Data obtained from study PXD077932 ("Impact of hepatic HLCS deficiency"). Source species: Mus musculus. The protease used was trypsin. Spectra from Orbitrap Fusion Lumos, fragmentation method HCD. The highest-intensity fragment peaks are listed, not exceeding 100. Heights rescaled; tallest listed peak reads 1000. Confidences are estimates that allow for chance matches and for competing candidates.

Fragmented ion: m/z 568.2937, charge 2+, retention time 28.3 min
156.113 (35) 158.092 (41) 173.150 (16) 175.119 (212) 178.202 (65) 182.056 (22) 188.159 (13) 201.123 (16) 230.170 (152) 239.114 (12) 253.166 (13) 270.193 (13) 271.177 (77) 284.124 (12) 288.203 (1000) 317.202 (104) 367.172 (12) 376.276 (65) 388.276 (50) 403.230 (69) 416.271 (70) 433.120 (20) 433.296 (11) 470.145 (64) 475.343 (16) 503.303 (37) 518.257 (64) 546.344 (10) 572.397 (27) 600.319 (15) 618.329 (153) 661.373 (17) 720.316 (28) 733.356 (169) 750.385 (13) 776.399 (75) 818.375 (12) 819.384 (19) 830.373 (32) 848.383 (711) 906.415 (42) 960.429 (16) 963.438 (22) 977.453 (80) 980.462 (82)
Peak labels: y1 +R 175.119, y2 +I 288.203, y3 +D 403.230, y4 +N[Deamidated] 518.257, y6 +SD 720.316, y7 +V 819.384, b1 +[TMT6plex]-S 317.202, b2 +V 416.271, b3 +S 503.303, b4 +D 618.329, b5 +N[Deamidated] 733.356, b6 +D 848.383, y1-NH3 158.092, y2-H2O 270.193, y2-NH3 271.177, b4-H2O 600.319, b6-H2O 830.373, a2 388.276, int. SDN[Deamidated]D 433.120, cleaved tag 230.170
Candidate: [TMT6plex]-SVSDN[Deamidated]DIR
Confidence in the match: 0.99
Modified residues: a TMT 6/10/11-plex tag on the N-terminus and deamidation on N5
Calculated monoisotopic mass: 1134.5720 Da
Precursor mass error: +0.8 ppm
Matched intensity: 80%
Bond coverage: 7 of 7
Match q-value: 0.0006
From protein: Transitional endoplasmic reticulum ATPase (Vcp, Q01853)
Species: Mus musculus
Neutral mass: 1134.573 Da
Stretches of unproven order: none